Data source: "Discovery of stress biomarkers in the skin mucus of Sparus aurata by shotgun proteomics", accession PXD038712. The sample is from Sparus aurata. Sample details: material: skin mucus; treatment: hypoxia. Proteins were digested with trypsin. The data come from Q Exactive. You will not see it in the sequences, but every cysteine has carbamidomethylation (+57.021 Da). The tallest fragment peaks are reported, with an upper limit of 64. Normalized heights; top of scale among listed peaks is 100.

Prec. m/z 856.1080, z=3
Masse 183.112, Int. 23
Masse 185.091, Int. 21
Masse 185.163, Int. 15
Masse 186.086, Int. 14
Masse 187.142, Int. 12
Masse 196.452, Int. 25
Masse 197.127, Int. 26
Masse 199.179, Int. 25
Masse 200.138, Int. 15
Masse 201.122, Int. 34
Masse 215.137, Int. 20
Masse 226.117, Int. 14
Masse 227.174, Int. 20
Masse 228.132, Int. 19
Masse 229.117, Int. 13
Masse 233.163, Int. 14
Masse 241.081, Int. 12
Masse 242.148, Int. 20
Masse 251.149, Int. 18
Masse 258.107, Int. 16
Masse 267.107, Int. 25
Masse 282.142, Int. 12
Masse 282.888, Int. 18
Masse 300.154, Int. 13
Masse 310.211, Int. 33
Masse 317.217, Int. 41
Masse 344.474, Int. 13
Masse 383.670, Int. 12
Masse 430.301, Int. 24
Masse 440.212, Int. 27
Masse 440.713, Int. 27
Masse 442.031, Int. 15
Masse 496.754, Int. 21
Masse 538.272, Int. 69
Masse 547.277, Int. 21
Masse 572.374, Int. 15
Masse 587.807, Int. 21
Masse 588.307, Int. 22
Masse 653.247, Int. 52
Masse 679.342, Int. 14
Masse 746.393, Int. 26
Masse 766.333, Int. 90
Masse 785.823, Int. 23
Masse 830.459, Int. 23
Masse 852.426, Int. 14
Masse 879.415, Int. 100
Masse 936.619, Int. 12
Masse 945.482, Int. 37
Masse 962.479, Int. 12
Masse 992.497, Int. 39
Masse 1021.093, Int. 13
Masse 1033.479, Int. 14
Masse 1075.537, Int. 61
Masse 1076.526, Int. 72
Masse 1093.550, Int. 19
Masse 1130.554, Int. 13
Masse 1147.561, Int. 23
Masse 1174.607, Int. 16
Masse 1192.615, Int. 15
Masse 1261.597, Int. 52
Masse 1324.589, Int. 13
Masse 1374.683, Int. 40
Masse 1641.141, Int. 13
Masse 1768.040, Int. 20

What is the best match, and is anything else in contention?
HEAGEEILITVLNAMDEEAAIGIK
Estimated probability: 99%

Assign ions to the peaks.
183.11,internal TV-H2O
186.09,internal NA
187.14,internal IT-CO
197.13,internal IT-H2O
199.18,internal IL-CO
200.14,internal LN-CO
201.12,internal TV
215.14,internal IT
227.17,internal IL
228.13,internal LN
242.15,internal AIG
258.11,internal EAG
267.11,b2
317.22,y3
383.67,b7 2+
430.30,y4
440.21,b8 2+
440.71,b8 2+ iso1
496.75,b9 2+
538.27,b10-H2O 2+
547.28,b10 2+
572.37,y6
587.81,b11-H2O 2+
588.31,b11-H2O 2+ iso1
653.25,b6
766.33,b7
830.46,y8
879.42,b8
945.48,y9
992.50,b9
1033.48,b19 2+
1075.54,b10-H2O
1076.53,y10
1093.55,b10
1147.56,y11
1174.61,b11-H2O
1192.62,b11
1261.60,y12
1374.68,y13

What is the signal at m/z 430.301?
The ion observed at m/z 430.301 is y4. It represents the last 4 residues (IGIK), charge 1+.

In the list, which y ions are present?
y3, y4, y6, y8, y9, y10, y11, y12 and y13.